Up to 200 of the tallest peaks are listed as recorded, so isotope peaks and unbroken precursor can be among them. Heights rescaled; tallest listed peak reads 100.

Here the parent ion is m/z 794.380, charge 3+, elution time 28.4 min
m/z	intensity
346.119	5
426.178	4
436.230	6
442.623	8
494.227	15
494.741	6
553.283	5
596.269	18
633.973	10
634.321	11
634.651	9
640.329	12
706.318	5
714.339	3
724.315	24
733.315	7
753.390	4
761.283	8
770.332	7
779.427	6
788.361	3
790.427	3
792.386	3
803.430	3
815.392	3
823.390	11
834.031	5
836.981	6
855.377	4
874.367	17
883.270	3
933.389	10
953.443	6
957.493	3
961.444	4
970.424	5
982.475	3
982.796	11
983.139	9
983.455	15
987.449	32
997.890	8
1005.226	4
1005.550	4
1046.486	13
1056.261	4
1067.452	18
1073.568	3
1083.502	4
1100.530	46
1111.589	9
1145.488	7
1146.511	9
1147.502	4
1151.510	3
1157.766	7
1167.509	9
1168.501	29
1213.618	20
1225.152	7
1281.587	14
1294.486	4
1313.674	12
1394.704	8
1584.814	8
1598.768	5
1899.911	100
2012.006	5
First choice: IC(+57.02)DENELLLITDEVQC(+57.02)GFGR
P(correct): 0.99
PTMs: carbamidomethylation on C2 and carbamidomethylation on C16; Calculated mass: 2380.1039 Da; Explained intensity: 37%; Bonds covered: 10 of 19; Measured neutral mass: 2380.118 Da; Order not fixed by the main ion series: I1-E6, D12-E13, G17-R20
Annotated peaks: b9 = 1100.530, b8 = 987.449, y10 = 1168.501, y6 = 724.315, b10 = 1213.618, y5 = 596.269, y9 = 1067.452, b7 = 874.367, y11 = 1281.587, y7 = 823.390, b6 = 761.283, y4 = 436.230, b8-NH3 = 970.424, QC(+57.02)G internal = 346.119, b9-NH3 = 1083.502, precursor-H2O(3+) = 788.361

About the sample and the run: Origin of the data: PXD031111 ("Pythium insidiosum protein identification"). The sample comes from Pythium sp. PV So7. The study profiles the secreted/extracellular proteome (secretome) of the human and animal pathogenic oomycete Pythium insidiosum, strain Pi-S, a clinical isolate. Cell-free culture filtrates from cultures grown at ambient (25 °C) and body (37 °C) temperature were analysed in duplicate to find temperature-responsive secreted proteins. Experimental condition: strain: Pi-S; material: cell-free culture filtrate; medium: Sabouraud dextrose broth; time: 7 days; treatment: 37 °C (body temperature). Proteins were cut into peptides with trypsin. Which instrument? Bruker Daltonics micrOTOF series.